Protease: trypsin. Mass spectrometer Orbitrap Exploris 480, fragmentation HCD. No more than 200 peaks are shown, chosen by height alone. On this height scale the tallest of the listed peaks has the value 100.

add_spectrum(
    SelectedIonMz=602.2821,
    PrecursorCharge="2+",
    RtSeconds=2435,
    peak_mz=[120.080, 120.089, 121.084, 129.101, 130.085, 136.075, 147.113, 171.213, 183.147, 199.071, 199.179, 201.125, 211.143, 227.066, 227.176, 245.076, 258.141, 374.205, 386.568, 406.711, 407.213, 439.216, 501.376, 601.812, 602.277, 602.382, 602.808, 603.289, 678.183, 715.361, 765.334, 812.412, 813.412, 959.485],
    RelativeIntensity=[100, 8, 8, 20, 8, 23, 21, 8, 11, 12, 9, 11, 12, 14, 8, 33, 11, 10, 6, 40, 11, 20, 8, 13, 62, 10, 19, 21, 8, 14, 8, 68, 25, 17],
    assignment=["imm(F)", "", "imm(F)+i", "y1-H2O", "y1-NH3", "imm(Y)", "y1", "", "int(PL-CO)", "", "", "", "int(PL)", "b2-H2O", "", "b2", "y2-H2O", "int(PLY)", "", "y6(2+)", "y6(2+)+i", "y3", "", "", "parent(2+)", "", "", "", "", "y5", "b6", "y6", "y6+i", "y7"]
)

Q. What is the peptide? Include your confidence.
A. EDFPLYYEK
Estimated probability: 99%

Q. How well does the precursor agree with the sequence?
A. The m/z should be 602.2821 in theory, so the error is +0.1 ppm.

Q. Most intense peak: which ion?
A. The peak at m/z 120.080 comes from imm(F), that is, the immonium ion of phenylalanine.